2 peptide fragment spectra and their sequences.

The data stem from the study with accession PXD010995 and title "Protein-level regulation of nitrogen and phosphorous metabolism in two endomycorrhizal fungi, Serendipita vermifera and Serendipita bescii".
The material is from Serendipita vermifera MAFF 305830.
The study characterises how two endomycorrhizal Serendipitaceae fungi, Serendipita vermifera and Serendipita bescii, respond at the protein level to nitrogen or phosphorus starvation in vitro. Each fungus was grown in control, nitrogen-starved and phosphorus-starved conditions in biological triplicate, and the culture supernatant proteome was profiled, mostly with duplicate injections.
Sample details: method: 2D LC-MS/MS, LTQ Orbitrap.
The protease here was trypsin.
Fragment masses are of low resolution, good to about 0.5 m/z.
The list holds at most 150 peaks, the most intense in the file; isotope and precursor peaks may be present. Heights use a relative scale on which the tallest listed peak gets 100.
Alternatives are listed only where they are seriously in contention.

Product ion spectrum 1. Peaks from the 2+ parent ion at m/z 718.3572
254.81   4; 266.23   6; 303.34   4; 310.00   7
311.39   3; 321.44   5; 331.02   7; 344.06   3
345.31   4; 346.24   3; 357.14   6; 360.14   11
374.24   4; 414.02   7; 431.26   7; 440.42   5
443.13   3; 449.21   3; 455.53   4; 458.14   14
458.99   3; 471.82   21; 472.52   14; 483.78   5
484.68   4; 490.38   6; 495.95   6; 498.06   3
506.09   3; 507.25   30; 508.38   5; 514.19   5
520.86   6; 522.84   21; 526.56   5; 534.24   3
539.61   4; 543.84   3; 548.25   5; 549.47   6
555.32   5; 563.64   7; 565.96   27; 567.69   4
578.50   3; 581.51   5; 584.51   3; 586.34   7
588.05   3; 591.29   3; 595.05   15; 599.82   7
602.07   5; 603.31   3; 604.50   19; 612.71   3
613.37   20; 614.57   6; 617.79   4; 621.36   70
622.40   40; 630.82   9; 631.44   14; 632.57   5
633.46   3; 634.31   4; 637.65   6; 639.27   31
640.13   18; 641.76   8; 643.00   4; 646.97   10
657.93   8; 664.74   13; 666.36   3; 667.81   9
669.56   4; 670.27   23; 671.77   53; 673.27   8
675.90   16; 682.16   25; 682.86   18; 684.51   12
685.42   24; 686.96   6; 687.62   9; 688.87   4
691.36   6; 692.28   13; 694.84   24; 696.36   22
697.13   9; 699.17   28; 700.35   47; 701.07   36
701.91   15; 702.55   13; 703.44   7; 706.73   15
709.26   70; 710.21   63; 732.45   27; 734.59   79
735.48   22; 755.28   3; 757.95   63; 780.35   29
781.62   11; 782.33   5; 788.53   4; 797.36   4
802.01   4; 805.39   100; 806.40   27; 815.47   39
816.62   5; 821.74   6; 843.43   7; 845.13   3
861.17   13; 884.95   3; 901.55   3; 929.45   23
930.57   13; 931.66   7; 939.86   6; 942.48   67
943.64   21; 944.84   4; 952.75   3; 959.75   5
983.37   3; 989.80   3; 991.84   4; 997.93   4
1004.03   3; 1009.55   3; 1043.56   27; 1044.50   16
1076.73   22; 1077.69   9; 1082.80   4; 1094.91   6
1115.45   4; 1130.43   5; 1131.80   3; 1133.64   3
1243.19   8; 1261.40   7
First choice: TGFSTHAINFGQR
ID confidence: 0.99
Peak identities:
ion	m/z
y3	360.14
y8++	471.82
y4	507.25
y4 13C	508.38
y10++	565.96
b6-H2O	613.37
y5	621.36
b6 or b12++	631.44
y11++	639.27
y12++	667.81
parent-H2O++	709.26
y6	734.59
y6 13C	735.48
b8-H2O	797.36
y7	805.39
y7 13C	806.40
b8	815.47
b8 13C	816.62
b9	929.45
b9 13C	930.57
y8	942.48
y8 13C	943.64
y9	1043.56
y9 13C	1044.50
b11	1133.64

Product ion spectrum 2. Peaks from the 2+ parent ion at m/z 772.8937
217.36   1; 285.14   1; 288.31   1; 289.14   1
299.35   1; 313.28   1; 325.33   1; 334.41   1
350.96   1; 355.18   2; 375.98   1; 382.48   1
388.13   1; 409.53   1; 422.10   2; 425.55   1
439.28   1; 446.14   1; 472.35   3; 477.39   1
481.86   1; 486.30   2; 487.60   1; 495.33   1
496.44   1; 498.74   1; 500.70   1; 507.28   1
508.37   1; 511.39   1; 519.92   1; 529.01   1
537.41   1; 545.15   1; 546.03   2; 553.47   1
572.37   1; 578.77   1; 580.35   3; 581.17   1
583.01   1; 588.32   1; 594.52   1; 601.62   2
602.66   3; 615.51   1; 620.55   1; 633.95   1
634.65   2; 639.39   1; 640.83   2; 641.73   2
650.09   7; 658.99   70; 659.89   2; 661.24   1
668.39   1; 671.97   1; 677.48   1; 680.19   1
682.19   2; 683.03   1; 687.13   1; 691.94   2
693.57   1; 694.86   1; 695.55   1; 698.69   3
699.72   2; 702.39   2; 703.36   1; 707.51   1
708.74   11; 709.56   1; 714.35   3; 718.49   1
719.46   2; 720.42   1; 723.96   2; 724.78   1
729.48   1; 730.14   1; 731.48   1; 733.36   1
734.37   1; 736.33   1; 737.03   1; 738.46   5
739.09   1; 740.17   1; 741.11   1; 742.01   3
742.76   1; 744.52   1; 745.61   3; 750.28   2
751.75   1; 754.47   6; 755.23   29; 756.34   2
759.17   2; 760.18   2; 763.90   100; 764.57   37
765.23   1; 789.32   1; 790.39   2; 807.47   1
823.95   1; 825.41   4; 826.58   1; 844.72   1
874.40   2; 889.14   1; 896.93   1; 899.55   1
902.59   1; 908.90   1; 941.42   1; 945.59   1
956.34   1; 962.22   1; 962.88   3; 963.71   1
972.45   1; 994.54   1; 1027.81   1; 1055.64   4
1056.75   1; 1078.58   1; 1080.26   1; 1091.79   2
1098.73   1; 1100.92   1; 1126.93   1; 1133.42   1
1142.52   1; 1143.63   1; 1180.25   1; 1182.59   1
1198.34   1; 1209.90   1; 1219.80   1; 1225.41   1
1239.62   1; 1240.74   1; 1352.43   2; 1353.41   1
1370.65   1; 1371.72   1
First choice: EVPQEHSHEAILR
ID confidence: 0.99
Peak identities:
ion	m/z
y4	472.35
y5	601.62
y11-H2O++	650.09
y11++	658.99
b6-H2O	702.39
b6-H2O 13C	703.36
y12++	708.74
y6	738.46
parent-H2O++	763.90
b7-NH3	790.39
y7	825.41
y7 13C	826.58
y8	962.88
y8 13C	963.71
b9-H2O	1055.64
b9-H2O 13C	1056.75
y9	1091.79